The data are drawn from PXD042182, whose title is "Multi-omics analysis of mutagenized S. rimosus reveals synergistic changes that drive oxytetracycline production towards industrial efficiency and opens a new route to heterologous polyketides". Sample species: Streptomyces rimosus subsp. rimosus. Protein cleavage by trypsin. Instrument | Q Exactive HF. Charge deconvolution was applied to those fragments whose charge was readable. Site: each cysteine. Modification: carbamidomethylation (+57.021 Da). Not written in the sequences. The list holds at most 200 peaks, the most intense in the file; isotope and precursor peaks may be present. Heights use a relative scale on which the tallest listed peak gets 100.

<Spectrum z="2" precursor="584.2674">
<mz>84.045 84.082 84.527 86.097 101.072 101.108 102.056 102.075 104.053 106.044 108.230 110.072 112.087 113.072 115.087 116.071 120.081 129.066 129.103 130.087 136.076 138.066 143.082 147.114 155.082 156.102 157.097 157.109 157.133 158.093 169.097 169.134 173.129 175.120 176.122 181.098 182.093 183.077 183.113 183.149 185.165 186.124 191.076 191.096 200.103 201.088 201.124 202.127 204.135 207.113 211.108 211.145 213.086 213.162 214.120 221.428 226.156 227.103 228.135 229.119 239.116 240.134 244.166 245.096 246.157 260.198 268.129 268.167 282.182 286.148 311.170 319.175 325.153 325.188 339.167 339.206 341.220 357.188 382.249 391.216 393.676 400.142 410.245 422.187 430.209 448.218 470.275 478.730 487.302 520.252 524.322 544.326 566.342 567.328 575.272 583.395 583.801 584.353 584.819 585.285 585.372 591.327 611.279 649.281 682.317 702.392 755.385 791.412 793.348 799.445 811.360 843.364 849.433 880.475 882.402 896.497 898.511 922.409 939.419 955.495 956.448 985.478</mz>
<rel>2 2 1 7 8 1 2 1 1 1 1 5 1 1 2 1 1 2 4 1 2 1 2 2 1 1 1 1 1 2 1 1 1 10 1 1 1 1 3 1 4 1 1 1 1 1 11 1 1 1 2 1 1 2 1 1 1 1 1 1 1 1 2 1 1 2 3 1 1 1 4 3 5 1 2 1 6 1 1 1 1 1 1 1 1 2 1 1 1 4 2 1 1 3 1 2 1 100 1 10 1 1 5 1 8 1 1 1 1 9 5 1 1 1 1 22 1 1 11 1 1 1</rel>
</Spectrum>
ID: EVGAEAYEGSR, probability 99%
Calculated monoisotopic mass: 1166.5204 Da
Precursor error: -0.1 ppm
Matched intensity: 23%
Cleavages seen: 8 of 10
Species: Streptomyces rimosus
Observed mass: 1166.520 Da
Stretches of unproven order: E1-V2, G9-S10
Ions assigned:
175.120  y1
319.175  y3
448.218  y4
611.279  y5
682.317  y6
811.360  y7
882.402  y8
939.419  y9
229.119  b2
157.109  y1-H2O
158.093  y1-NH3
430.209  y4-H2O
793.348  y7-H2O
211.108  b2-H2O
268.129  b3-H2O
339.167  b4-H2O
102.056  a1
201.124  a2
228.135  VGA internal
84.045  imm. E-H2O
112.087  imm. R-NH3
136.076  imm. Y
176.122  y1 iso1
202.127  a2 iso1